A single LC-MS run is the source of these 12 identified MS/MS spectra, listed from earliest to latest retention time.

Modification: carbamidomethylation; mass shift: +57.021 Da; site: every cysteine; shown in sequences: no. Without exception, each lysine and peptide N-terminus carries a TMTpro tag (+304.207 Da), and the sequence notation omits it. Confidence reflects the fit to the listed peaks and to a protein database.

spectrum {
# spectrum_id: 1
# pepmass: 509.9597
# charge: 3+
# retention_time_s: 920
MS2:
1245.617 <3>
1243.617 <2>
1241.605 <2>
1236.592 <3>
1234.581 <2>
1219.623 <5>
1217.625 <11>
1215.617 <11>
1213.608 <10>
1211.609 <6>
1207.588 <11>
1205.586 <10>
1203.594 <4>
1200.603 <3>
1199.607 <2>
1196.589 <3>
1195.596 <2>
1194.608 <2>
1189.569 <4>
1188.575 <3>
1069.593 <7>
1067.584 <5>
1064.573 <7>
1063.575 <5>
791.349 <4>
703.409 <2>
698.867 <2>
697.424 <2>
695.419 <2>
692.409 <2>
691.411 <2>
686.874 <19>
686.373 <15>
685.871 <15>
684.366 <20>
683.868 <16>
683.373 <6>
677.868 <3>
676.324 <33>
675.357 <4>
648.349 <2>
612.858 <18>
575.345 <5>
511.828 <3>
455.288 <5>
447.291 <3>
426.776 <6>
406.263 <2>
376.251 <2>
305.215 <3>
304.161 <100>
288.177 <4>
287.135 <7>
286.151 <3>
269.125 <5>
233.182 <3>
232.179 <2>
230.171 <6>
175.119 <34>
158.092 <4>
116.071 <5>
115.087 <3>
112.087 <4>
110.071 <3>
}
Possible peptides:
1) KDGLSDER [99%]
Ion assignments: y2 at 304.16, y1 at 175.12, y6 at 676.32, b6++ at 612.86, y2-NH3 at 287.14, b2++ at 426.78, b3++ at 455.29, y1-NH3 at 158.09, imm(R-NH3) at 112.09, y7 at 791.35, y2-H2O at 286.15, intact tag at 305.22, b4++ at 511.83

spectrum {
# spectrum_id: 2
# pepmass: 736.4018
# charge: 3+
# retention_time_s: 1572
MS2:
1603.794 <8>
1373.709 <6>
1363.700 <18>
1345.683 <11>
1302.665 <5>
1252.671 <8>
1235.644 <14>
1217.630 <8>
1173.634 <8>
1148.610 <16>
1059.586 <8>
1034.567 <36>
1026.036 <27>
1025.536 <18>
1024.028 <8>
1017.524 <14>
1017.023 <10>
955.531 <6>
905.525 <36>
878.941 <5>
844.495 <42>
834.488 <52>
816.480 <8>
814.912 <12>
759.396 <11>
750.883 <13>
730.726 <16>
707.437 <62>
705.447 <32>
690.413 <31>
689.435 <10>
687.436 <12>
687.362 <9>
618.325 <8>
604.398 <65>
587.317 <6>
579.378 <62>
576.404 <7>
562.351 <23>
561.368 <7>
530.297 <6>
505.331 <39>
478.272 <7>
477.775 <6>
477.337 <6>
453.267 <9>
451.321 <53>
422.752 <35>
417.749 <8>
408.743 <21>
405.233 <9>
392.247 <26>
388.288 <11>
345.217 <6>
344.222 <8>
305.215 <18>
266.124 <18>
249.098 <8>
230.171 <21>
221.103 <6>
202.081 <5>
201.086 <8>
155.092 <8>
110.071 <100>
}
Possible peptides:
1) SLVTEAENSQHQQK [99%]
Ion assignments: imm(H) at 110.07, b3 at 604.40, y2 at 579.38, y3 at 707.44, y1 at 451.32, b5 at 834.49, y4 at 844.50, b2 at 505.33, b6 at 905.53, b7 at 1034.57, y4++ at 422.75, b4 at 705.45, y3-NH3 at 690.41, b1 at 392.25, y2-NH3 at 562.35, intact tag at 305.22, b10 at 1363.70, internal QH at 266.12, p-NH3+++ at 730.73, b8 at 1148.61, b9 at 1235.64, b11++ at 750.88, b4-H2O at 687.44, b12++ at 814.91, b10-H2O at 1345.68, y9++ at 687.36, y11 at 1603.79, y6 at 1059.59, y7 at 1173.63, internal EA at 201.09, b5-H2O at 816.48, b9-H2O at 1217.63, y2-H2O at 561.37, a3 at 576.40, y5-NH3++ at 478.27, y9 at 1373.71, y7++ at 587.32, y5-NH3 at 955.53, y6++ at 530.30, a2 at 477.34, y8 at 1302.67, internal NS at 202.08, b13++ at 878.94

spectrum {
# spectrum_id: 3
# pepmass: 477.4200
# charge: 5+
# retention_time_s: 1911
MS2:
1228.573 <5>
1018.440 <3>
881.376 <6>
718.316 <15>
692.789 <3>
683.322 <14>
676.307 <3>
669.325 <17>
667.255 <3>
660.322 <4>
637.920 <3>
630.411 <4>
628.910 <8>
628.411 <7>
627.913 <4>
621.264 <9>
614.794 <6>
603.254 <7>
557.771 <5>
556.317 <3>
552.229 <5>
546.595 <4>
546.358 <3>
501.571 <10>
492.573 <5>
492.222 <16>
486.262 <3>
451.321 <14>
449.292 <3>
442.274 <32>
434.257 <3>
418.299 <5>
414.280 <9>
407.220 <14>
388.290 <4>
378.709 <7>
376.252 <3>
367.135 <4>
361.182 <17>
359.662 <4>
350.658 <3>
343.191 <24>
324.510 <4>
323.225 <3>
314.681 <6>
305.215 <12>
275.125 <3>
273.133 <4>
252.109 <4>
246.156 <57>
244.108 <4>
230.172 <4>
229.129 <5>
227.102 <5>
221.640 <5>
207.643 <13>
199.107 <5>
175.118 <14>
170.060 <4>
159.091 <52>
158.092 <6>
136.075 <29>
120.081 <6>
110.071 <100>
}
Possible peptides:
1) HWGAGWDGGHHYPEMDAR [99%]
Ion assignments: imm(H) at 110.07, y2 at 246.16, imm(W) at 159.09, b1 at 442.27, imm(Y) at 136.08, b3++ at 343.19, y3 at 361.18, y4 at 492.22, y6 at 718.32, b10++ at 683.32, y1 at 175.12, b5++ at 407.22, intact tag at 305.22, b11+++ at 501.57, y5 at 621.26, a1 at 414.28, b4++ at 378.71, y5-H2O at 603.25, b9++ at 614.79, y7 at 881.38, b2++ at 314.68, y1-NH3 at 158.09, b9 at 1228.57, b7++ at 557.77, b1++ at 221.64, internal PE-CO at 199.11, internal PE at 227.10, y2-NH3 at 229.13, y6++ at 359.66, internal WG at 244.11, internal GGH at 252.11, internal DGGH at 367.14, y8 at 1018.44, y12++ at 692.79, internal HH at 275.13, y6-H2O++ at 350.66

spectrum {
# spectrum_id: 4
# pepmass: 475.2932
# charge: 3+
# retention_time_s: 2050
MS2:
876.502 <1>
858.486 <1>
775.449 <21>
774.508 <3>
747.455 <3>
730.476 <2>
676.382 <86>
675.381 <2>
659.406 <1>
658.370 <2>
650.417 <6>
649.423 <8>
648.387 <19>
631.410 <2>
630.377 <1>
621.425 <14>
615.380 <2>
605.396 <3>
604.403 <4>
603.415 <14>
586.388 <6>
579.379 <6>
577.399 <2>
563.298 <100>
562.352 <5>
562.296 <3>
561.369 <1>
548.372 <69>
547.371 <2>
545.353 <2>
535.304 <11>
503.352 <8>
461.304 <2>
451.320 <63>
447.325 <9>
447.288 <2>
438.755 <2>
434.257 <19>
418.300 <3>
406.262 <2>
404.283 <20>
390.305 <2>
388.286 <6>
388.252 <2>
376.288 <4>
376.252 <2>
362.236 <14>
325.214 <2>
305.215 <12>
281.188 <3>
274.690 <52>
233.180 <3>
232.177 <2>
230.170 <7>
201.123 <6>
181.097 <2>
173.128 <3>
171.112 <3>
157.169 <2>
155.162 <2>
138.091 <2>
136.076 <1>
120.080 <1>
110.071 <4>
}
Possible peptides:
1) EEIVTPK [98%]
Ion assignments: b2 at 563.30, b3 at 676.38, y2 at 548.37, y1 at 451.32, y2++ at 274.69, b4 at 775.45, a3 at 648.39, b1 at 434.26, intact tag at 305.22, a2 at 535.30, y3 at 649.42, internal VT at 201.12, a4 at 747.46, internal VT-CO at 173.13, a1 at 406.26, y3-H2O at 631.41, y3++ at 325.21, y4-H2O at 730.48, b3-H2O at 658.37, b5 at 876.50, b5-H2O at 858.49

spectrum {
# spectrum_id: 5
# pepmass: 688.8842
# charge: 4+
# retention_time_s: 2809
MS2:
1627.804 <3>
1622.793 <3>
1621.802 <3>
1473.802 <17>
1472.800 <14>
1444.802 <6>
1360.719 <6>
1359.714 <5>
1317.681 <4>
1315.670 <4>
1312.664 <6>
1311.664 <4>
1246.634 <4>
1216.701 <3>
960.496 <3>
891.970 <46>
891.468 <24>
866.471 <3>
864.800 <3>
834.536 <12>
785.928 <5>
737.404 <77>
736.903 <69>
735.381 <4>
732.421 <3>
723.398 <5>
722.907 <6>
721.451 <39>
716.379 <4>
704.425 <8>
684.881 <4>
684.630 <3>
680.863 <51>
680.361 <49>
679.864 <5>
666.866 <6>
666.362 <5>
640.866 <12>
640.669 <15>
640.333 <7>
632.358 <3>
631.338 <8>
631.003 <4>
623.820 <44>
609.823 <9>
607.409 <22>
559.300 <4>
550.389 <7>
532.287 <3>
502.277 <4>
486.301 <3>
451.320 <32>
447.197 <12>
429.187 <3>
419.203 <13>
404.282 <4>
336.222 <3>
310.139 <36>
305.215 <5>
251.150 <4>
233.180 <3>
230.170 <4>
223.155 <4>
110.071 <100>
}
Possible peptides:
1) VANREENEILPPDHLNGVK [99%]
Ion assignments: imm(H) at 110.07, b10++ isotope at 737.40, b10++ at 736.90, b9++ isotope at 680.86, b9++ at 680.36, b13++ isotope at 891.97, b8++ at 623.82, y4 at 721.45, internal PPD at 310.14, y1 at 451.32, b13++ at 891.47, y3 at 607.41, b10 isotope at 1473.80, b14+++ isotope at 640.67, b10 at 1472.80, y9++ at 640.87, internal PPDH at 447.20, y5 at 834.54, y4-NH3 at 704.43, b14+++ at 640.33, y2 at 550.39, a10 at 1444.80, b9 isotope at 1360.72, intact tag at 305.22, b9 at 1359.71, b8 at 1246.63, p-NH3++++ isotope at 684.88, b6++ at 502.28, internal HL-CO at 223.16, b7++ at 559.30, b1 at 404.28, internal HL at 251.15, y9-NH3++ at 632.36, p-NH3++++ at 684.63, y6++ at 486.30

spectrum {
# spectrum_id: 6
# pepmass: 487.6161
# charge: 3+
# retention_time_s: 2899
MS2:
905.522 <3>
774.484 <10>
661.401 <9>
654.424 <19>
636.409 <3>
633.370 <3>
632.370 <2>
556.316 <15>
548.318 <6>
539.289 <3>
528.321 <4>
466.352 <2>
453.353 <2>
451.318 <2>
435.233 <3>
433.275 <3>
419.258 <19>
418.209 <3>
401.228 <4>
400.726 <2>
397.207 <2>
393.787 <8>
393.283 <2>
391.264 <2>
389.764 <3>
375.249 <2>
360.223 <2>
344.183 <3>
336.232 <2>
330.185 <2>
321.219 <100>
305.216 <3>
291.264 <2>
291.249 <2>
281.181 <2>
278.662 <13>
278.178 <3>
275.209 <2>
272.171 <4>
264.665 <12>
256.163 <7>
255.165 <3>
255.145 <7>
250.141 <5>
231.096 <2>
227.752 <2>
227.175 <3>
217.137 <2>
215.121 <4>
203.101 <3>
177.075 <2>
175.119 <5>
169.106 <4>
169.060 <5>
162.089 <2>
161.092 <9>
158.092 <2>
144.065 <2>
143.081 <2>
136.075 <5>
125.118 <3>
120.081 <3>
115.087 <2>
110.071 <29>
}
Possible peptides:
1) NHMLLLYPR [99%]
Ion assignments: imm(H) at 110.07, b1 at 419.26, b2 at 556.32, b2++ at 278.66, y6 at 774.48, y5 at 661.40, y2-NH3 at 255.15, y4 at 548.32, imm(Y) at 136.08, y1 at 175.12, a2 at 528.32, y2 at 272.17, intact tag at 305.22, y3 at 435.23, b3++ at 344.18, b2-NH3 at 539.29, y7 at 905.52, y3-NH3 at 418.21, a1 at 391.26, y1-NH3 at 158.09, b4++ at 400.73

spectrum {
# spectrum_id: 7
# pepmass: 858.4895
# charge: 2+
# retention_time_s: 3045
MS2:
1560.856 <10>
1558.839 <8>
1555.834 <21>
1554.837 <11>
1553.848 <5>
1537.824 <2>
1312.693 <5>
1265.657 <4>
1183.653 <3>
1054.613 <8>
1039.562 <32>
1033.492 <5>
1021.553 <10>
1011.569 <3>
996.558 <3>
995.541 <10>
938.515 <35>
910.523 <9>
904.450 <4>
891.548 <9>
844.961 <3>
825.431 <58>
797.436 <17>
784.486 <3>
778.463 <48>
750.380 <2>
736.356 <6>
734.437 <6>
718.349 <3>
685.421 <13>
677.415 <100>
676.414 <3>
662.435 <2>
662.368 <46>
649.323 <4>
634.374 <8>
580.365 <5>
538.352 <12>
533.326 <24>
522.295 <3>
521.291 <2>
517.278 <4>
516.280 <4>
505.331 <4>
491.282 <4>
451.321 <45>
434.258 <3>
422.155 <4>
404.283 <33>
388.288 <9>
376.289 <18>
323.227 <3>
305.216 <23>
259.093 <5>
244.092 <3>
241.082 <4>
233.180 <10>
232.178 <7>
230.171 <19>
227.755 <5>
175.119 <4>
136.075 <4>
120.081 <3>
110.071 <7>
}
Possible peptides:
1) VEEYITPEK [99%]
Ion assignments: y3 at 677.42, b4 at 825.43, y4 at 778.46, b3 at 662.37, y1 at 451.32, b5 at 938.52, b1 at 404.28, b6 at 1039.56, b2 at 533.33, intact tag at 305.22, a1 at 376.29, a4 at 797.44, b6-H2O at 1021.55, y5 at 891.55, a5 at 910.52, a3 at 634.37, y6 at 1054.61, y8 at 1312.69, internal EE at 259.09, y2 at 580.37, internal EE-H2O at 241.08, internal EEY at 422.16, a2 at 505.33, b8 at 1265.66, imm(Y) at 136.08, a6 at 1011.57, y7 at 1183.65

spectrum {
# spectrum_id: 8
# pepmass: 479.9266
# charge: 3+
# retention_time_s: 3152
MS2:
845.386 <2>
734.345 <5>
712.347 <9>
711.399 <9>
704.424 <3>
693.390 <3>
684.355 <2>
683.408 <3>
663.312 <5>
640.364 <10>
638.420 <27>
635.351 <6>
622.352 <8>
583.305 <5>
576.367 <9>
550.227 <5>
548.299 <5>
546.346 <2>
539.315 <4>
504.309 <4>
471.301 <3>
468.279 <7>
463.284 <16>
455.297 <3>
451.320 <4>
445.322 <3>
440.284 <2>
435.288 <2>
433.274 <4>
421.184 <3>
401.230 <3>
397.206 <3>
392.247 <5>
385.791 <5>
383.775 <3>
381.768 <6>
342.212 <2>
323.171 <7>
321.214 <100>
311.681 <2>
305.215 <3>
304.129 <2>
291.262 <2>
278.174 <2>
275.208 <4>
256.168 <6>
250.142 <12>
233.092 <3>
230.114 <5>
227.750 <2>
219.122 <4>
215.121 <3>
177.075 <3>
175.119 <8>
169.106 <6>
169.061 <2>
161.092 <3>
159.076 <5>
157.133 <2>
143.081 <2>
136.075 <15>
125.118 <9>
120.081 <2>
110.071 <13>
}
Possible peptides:
1) SALQALEMDR [90%]
Ion assignments: b2 at 463.28, b3 at 576.37, y1 at 175.12, y4 at 550.23, y6 at 734.35, b1 at 392.25, y5 at 663.31, intact tag at 305.22, b4 at 704.42, y3 at 421.18, a2 at 435.29, y7-NH3 at 845.39

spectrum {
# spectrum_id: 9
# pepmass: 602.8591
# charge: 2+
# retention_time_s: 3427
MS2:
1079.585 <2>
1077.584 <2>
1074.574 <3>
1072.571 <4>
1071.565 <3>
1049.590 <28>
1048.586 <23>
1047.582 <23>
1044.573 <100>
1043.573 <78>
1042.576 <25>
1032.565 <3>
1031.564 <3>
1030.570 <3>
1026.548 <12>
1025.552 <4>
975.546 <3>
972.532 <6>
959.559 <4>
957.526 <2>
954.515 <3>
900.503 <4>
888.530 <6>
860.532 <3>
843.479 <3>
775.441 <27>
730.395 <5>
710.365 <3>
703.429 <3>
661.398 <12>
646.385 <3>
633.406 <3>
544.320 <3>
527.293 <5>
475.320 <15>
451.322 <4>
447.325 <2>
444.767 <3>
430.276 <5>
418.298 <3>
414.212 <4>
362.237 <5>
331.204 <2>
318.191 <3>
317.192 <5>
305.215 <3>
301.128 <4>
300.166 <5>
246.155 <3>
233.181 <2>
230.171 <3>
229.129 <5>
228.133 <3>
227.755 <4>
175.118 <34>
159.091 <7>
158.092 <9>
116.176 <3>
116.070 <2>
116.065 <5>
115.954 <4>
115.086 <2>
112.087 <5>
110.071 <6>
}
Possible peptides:
1) GLWNLAAR [99%]
Ion assignments: y1 at 175.12, b4 at 775.44, b2 at 475.32, b3 at 661.40, y1-NH3 at 158.09, imm(W) at 159.09, b5 at 888.53, y3-NH3 at 300.17, y5-NH3 at 527.29, y2-NH3 at 229.13, y3 at 317.19, imm(R-NH3) at 112.09, y4 at 430.28, y6 at 730.40, b1 at 362.24, internal LWN at 414.21, b6 at 959.56, intact tag at 305.22, a3 at 633.41, y2 at 246.16, a5 at 860.53, y7 at 843.48, y5 at 544.32, a2 at 447.33

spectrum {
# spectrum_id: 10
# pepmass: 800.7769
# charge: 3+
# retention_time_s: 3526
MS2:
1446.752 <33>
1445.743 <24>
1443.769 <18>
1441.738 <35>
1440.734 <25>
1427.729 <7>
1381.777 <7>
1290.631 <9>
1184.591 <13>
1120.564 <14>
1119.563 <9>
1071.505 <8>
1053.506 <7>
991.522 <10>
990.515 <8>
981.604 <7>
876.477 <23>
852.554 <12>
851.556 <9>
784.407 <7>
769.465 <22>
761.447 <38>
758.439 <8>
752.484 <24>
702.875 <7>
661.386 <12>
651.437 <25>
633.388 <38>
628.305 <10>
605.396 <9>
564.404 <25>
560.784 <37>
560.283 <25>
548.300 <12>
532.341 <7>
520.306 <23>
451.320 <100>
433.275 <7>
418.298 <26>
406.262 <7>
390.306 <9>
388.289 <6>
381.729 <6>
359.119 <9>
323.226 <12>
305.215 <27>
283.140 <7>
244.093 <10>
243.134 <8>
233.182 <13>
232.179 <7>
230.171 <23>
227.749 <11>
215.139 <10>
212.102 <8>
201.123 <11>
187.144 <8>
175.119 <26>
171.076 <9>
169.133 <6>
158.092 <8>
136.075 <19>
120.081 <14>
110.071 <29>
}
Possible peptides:
1) TNIQDNESTLEVTSLK [99%]
Ion assignments: y1 at 451.32, b3 at 633.39, b4 at 761.45, intact tag at 305.22, y2 at 564.40, y3 at 651.44, y4 at 752.48, b2 at 520.31, b5 at 876.48, b6 isotope at 991.52, a3 at 605.40, b7 at 1119.56, internal DNE at 359.12, y5 at 851.56, b6 at 990.52, b1 at 406.26

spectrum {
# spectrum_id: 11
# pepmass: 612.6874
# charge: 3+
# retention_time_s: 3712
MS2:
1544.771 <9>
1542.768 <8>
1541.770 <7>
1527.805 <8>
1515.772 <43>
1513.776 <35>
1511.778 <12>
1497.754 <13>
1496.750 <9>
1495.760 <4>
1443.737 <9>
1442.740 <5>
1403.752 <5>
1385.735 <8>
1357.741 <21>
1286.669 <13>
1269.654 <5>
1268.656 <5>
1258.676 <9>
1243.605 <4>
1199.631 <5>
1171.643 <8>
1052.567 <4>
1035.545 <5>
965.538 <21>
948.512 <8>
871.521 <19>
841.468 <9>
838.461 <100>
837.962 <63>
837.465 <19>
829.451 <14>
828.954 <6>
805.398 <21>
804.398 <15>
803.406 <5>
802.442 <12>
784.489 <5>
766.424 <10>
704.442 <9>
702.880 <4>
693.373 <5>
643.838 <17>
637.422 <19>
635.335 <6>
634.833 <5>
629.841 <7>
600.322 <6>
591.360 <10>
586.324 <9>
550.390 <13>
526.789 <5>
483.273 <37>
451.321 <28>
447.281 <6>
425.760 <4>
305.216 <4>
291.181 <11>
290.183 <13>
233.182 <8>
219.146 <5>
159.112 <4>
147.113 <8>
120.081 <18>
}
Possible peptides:
1) FRIEDSFSVK [99%]
Ion assignments: b5++ at 483.27, y1 at 451.32, a9 at 1357.74, b5 at 965.54, y3 at 637.42, y5 at 871.52, imm(F) at 120.08, b8++ at 643.84, y2 at 550.39, b8 at 1286.67, b2-NH3 at 591.36, a8 at 1258.68, b3-NH3 at 704.44, b9 at 1385.74, b5-NH3 at 948.51, a7 at 1171.64, b7++ at 600.32, b8-H2O++ isotope at 635.34, b8-H2O++ at 634.83, y4 at 784.49, b8-NH3 at 1269.65, b6-NH3 at 1035.55, b6++ at 526.79, b9++ at 693.37, b8-H2O at 1268.66, b7 at 1199.63, intact tag at 305.22, b6 at 1052.57, b4++ at 425.76

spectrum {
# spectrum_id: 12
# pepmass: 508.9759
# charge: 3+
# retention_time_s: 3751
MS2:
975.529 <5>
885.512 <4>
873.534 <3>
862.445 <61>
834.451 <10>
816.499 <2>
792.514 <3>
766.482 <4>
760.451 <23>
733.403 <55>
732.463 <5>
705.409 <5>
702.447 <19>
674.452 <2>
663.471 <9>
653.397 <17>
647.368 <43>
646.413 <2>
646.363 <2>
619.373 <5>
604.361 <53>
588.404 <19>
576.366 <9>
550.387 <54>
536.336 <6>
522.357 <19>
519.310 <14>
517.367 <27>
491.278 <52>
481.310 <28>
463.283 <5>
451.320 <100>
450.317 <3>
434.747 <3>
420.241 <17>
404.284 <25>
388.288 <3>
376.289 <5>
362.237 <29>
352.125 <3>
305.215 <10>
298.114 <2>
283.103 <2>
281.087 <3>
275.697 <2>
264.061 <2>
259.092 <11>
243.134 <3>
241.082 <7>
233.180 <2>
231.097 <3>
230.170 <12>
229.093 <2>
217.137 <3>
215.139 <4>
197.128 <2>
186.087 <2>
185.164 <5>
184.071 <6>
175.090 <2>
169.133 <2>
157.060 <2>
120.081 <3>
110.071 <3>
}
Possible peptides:
1) DAIEELVK [99%]
Ion assignments: y1 at 451.32, b5 at 862.45, b4 at 733.40, y2 at 550.39, b3 at 604.36, b2 at 491.28, b1 at 420.24, internal EE at 259.09, intact tag at 305.22, a5 at 834.45, a3 at 576.37, y3 at 663.47, internal EE-H2O at 241.08, a4 at 705.41, b6 at 975.53, a2 at 463.28, internal IE-CO at 215.14, internal IE at 243.13, y4 at 792.51, internal EE-CO at 231.10, y2++ at 275.70

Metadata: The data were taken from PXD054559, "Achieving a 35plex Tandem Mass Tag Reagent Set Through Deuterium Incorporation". Sample organism: Homo sapiens. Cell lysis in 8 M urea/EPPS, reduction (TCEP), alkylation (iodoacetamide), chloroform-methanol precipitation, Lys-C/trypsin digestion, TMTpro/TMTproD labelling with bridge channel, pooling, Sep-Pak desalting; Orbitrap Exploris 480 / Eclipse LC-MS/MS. Digested with trypsin. Peptides were fragmented with HCD.